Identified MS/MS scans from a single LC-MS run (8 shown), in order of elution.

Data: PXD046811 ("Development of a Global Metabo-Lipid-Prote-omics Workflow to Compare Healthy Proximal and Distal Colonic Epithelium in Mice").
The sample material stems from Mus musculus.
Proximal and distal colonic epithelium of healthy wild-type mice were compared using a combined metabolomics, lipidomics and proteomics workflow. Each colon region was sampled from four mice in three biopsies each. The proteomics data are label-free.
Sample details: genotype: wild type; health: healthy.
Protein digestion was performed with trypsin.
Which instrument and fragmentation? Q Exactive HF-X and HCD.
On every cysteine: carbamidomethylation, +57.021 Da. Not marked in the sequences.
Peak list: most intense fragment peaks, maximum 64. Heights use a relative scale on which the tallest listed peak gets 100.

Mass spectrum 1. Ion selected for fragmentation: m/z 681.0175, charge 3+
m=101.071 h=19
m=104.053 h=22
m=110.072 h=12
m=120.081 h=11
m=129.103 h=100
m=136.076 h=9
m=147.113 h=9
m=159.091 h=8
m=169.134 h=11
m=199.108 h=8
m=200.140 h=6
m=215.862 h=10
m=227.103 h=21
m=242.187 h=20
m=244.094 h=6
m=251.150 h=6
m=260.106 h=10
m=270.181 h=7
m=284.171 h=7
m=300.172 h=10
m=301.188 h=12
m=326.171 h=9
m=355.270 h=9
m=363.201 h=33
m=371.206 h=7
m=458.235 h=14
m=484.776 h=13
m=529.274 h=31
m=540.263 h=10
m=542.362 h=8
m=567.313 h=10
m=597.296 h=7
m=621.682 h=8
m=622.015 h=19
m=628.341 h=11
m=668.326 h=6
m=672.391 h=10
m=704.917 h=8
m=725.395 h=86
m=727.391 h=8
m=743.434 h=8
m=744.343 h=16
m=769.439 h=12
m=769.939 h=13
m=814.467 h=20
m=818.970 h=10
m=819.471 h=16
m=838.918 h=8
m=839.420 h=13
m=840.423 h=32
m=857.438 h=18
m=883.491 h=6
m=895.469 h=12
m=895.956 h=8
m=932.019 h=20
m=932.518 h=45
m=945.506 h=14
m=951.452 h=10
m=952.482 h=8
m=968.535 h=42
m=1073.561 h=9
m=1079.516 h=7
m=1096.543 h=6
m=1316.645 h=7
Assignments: {"immonium Q": 101.07, "immonium M": 104.05, "immonium H": 110.07, "y1-H2O": 129.10, "y1": 147.11, "immonium W": 159.09, "b3-H2O++": 169.13, "b2": 242.19, "int(QD)": 244.09, "int(MQ)": 260.11, "y2": 284.17, "int(LW)": 300.17, "b3": 355.27, "y7++": 363.20, "y3": 371.21, "y4": 458.24, "y5": 529.27, "y10-NH3++": 540.26, "y6": 628.34, "b5": 672.39, "y7": 725.40, "b6": 743.43, "b7": 814.47, "y8": 840.42, "b8": 945.51, "y9-NH3": 951.45, "b9": 1073.56, "y10-NH3": 1079.52, "y10": 1096.54, "b11": 1316.65}
Top hit: LKLWMAAMQQDPVASSHK (prob. 0.99)
Protein match: Glutathione S-transferase omega-1 (Gsto1, O09131)
Position in protein: 198-215

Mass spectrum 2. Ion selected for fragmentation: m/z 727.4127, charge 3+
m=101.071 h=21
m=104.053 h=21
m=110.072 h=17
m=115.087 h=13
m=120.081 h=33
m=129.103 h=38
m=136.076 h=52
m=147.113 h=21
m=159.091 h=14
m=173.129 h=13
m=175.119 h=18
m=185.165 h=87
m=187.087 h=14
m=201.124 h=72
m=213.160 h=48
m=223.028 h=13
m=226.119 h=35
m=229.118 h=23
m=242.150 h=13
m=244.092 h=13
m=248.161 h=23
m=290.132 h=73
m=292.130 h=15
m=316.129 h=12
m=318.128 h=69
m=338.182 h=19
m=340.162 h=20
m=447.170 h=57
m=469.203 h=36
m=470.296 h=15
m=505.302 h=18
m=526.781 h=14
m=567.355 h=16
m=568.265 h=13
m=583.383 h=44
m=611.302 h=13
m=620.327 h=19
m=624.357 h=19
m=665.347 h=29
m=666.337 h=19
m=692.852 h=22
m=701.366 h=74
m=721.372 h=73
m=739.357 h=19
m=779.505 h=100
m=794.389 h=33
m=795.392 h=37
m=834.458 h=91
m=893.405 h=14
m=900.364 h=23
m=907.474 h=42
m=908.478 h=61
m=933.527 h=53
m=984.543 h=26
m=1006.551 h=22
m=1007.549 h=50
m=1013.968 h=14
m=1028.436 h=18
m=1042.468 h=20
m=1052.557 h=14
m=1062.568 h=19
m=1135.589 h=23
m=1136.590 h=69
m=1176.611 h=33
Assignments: {"immonium Q": 101.07, "y1-H2O": 129.10, "y1": 147.11, "a2": 185.17, "b2": 213.16, "y2": 248.16, "int(PQN)": 340.16, "int(PQNE)": 469.20, "b4": 470.30, "y5": 505.30, "b5": 583.38, "y6": 620.33, "b11++": 624.36, "y13-NH3++": 692.85, "y13++": 701.37, "y7": 721.37, "b7": 779.51, "y8": 834.46, "y9": 933.53, "y18++": 984.54, "y10": 1062.57, "y11": 1176.61}
Top hit: LVEKLPVPQNEVITDASVTK (prob. 0.99)
Protein match: Echinoderm microtubule-associated protein-like 4 (Eml4, Q3UMY5)
Position in protein: 875-894
Probably mixed in: MWEVLESTTQTK (2+, m/z 726.86): b2 318.13, b3 447.17, y6 665.35, y7 794.39, y8 907.47, y9 1006.55, y10 1135.59

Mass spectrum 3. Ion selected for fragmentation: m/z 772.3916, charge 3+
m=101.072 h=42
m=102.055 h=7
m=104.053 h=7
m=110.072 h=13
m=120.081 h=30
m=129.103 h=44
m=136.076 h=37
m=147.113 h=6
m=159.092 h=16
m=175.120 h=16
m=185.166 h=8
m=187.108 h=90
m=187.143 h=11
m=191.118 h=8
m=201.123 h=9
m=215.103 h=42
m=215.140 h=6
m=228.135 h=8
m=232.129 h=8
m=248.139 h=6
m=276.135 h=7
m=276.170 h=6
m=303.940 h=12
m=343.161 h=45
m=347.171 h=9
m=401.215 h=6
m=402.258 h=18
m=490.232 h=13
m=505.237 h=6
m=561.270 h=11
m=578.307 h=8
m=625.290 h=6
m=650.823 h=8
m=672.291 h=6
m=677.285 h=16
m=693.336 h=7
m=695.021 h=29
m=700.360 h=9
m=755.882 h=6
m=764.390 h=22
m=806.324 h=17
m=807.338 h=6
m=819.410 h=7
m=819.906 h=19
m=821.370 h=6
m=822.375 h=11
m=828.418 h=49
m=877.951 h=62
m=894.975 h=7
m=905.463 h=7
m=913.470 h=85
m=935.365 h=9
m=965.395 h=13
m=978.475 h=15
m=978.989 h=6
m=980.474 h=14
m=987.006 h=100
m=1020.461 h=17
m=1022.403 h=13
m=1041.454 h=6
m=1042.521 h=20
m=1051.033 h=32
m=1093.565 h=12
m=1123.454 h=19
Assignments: {"immonium Q": 101.07, "immonium E": 102.06, "immonium H": 110.07, "immonium F": 120.08, "y1": 175.12, "a2": 187.11, "b2": 215.10, "int(VQ)": 228.14, "int(QF-CO)": 248.14, "int(QF)": 276.14, "b3": 343.16, "int(QFA)": 347.17, "y6++": 401.22, "y3": 402.26, "b4": 490.23, "b5": 561.27, "y10++": 650.82, "y11++": 700.36, "y12-NH3++": 755.88, "y12++": 764.39, "y13-H2O++": 819.41, "y13-NH3++": 819.91, "y13++": 828.42, "y14++": 877.95, "y15++": 913.47, "y16++": 987.01, "y17-NH3++": 1042.52, "y17++": 1051.03}
Top hit: DVQFAVQQVLQEEHFDARR (prob. 0.99)
Protein match: Acylamino-acid-releasing enzyme (Apeh, Q8R146)
Position in protein: 562-580
Probably mixed in: EALKEFDFLVTSEEGDNESR (3+, m/z 772.36): y4 505.24, y6 677.29, y7 806.32, b8 980.47, y9 1022.40, b9 1093.57, y10 1123.45

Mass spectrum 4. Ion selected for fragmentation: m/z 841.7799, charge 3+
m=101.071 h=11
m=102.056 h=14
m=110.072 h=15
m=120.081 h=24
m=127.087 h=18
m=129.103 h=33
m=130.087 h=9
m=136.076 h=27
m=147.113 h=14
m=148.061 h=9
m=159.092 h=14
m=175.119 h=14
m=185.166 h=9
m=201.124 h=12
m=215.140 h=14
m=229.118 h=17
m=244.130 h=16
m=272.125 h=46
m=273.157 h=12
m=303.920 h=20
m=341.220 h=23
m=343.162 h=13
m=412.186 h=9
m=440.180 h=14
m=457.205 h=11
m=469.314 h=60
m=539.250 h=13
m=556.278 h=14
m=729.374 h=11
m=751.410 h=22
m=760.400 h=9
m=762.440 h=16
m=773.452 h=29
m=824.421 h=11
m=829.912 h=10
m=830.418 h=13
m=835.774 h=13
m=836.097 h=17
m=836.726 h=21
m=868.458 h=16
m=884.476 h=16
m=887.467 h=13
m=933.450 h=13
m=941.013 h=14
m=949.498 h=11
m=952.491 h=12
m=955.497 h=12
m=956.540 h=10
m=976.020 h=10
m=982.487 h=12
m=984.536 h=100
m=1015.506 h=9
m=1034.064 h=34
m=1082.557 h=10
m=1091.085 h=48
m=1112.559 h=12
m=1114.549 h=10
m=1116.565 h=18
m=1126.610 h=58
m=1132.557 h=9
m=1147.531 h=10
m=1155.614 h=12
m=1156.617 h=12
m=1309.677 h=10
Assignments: {"immonium E": 102.06, "immonium H": 110.07, "y1": 175.12, "int(SI)": 201.12, "a3": 244.13, "b3": 272.13, "b4": 343.16, "b5-NH3": 440.18, "b5": 457.21, "b6-NH3": 539.25, "b6": 556.28, "y21+++": 751.41, "y14++": 762.44, "prec-H2O+++": 835.77, "prec-NH3+++": 836.10, "y8": 868.46, "y16++": 884.48, "y17++": 941.01, "y9": 955.50, "y18-NH3++": 976.02, "y18++": 984.54, "y19++": 1034.06, "y20++": 1091.09, "y21++": 1126.61, "y11": 1155.61, "y11 M+1": 1156.62}
Top hit: DGVANVSIEDRVISLSGEHSIIGR (prob. 0.90)
Protein match: Superoxide dismutase [Cu-Zn] (Sod1, P08228)
Position in protein: 93-116

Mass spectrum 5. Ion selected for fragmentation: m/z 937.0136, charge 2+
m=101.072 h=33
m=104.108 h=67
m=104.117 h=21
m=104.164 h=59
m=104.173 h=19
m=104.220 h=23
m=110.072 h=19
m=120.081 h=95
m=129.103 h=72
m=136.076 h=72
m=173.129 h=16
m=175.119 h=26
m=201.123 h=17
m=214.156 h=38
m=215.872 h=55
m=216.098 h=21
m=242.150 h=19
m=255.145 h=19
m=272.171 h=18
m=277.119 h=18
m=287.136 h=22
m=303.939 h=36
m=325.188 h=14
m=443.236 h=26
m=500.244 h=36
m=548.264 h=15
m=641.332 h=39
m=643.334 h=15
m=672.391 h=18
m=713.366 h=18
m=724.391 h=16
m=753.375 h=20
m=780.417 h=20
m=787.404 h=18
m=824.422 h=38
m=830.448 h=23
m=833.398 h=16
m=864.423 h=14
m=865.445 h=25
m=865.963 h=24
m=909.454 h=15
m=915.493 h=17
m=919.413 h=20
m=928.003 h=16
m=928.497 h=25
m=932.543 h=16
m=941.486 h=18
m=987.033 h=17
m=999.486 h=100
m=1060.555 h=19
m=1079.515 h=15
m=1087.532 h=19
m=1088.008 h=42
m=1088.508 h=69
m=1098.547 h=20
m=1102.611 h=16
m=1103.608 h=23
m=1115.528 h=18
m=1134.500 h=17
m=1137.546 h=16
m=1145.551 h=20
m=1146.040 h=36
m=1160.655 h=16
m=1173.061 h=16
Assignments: {"immonium Q": 101.07, "immonium F": 120.08, "y1": 175.12, "y2-NH3": 255.15, "y2": 272.17, "y6": 672.39, "b6": 713.37, "prec-H2O++": 928.00, "prec-NH3++": 928.50, "y8": 932.54, "b8": 941.49, "y10": 1160.66}
Top hit: LREGQEVEFLVTSLPR (prob. 0.90)
Protein match: Laminin subunit beta-2 (Lamb2, Q61292)
Position in protein: 605-620

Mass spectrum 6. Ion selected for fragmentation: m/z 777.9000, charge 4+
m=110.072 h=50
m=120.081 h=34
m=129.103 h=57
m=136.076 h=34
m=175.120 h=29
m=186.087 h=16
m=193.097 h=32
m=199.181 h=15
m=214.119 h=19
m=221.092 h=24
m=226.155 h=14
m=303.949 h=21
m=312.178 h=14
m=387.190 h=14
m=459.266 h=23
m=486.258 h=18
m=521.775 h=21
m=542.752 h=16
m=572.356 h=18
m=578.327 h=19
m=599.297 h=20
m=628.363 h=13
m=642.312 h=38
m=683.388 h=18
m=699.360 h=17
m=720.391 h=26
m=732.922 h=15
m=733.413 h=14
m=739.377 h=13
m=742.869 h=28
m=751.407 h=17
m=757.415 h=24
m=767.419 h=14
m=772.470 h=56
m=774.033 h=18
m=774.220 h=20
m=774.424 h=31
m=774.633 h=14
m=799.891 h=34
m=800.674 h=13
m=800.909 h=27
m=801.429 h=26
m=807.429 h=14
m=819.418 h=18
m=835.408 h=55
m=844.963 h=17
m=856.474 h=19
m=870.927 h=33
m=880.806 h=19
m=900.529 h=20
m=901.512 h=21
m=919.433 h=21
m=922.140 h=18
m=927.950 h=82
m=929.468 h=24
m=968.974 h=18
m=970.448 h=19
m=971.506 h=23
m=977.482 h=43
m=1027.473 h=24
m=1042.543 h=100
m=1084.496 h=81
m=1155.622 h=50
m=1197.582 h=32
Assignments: {"immonium H": 110.07, "y1": 175.12, "int(NA)": 186.09, "int(VN)": 214.12, "y2": 312.18, "b4": 387.19, "b9++": 486.26, "b10++": 521.78, "y11++": 542.75, "y12++": 599.30, "b6": 628.36, "y5": 642.31, "y14++": 699.36, "b14++": 720.39, "y15++": 742.87, "b7": 757.42, "y16++": 799.89, "y17++": 835.41, "b8": 856.47, "y18++": 870.93, "y19-NH3++": 919.43, "y19++": 927.95, "y20-NH3++": 968.97, "y9": 970.45, "b9": 971.51, "y20++": 977.48, "y10": 1027.47, "b10": 1042.54, "y11": 1084.50, "b11": 1155.62, "y12": 1197.58}
Top hit: GDITKLEVDAIVNAANSSLLGGGGVDGCIHR (prob. 0.99)
Protein match: ADP-ribose glycohydrolase MACROD1 (Macrod1, Q922B1)
Position in protein: 157-187

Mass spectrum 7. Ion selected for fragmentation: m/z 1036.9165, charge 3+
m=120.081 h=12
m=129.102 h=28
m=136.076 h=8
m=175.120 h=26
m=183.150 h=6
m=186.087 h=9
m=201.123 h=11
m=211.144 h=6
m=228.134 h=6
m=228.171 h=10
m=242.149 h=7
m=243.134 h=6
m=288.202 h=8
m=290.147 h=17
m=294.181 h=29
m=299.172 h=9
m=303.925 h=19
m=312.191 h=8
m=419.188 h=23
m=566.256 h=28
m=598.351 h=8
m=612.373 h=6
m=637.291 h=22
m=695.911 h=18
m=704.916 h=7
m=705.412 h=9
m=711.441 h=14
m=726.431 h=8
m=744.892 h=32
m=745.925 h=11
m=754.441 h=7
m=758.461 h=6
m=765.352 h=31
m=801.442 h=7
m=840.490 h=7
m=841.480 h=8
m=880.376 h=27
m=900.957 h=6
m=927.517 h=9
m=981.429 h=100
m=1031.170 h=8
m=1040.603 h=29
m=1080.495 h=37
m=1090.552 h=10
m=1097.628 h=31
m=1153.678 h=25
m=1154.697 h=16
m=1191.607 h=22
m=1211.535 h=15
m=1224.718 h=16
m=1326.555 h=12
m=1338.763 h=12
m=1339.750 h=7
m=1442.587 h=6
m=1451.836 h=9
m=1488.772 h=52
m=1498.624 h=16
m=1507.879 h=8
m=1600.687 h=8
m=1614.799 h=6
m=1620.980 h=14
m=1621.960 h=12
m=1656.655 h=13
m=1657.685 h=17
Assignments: {"y1": 175.12, "y2": 288.20, "int(PLT-H2O)": 294.18, "int(PLT)": 312.19, "b13-H2O++": 695.91, "b13++": 704.92, "b13++ M+1": 705.41, "y13++": 744.89, "b14-NH3++": 745.93, "b14++": 754.44, "y14++": 801.44, "y9": 1090.55, "b10": 1097.63, "y10": 1191.61, "y13": 1488.77, "b14": 1507.88, "b15": 1620.98}
Top hit: LRVQELSLSAPLTVLPTVTCEDTIAILR (prob. 0.90)
Protein match: Cystathionine beta-synthase (Cbs, Q91WT9)
Position in protein: 408-435

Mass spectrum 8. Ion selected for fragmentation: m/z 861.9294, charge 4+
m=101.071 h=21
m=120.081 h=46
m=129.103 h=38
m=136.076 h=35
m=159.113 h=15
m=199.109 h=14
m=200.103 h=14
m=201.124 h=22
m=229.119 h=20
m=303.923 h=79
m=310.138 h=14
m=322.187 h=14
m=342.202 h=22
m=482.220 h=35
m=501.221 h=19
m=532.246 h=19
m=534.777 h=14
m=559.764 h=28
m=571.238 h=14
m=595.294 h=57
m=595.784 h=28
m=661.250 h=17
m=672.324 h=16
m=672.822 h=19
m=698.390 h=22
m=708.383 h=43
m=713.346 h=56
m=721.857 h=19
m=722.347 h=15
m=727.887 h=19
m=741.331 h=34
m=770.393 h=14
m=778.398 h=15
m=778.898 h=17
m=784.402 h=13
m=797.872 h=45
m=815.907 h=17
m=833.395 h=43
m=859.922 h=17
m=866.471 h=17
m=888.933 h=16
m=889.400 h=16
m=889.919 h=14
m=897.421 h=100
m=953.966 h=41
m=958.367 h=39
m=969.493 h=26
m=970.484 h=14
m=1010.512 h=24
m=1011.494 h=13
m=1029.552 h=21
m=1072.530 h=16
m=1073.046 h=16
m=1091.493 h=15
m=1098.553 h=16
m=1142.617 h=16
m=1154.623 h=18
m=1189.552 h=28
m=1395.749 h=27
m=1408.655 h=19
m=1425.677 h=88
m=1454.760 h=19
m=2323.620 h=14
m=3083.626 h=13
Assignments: {"immonium Q": 101.07, "immonium F": 120.08, "immonium Y": 136.08, "int(PT)": 199.11, "int(AQ)": 200.10, "y2": 322.19, "y3": 482.22, "b14+++": 532.25, "int(PTEEN)": 571.24, "y4": 595.29, "y5": 708.38, "y11++": 713.35, "b13++": 741.33, "b14++": 797.87, "b15++": 833.40, "b16++": 897.42, "b17++": 953.97, "y7": 969.49, "b18++": 1010.51, "y8": 1098.55, "y11-NH3": 1408.66, "y11": 1425.68}
Top hit: YDKNSDGKIEMAELAQILPTEENFLLCFR (prob. 0.90)
Protein match: Calretinin (Calb2, Q08331)
Position in protein: 75-103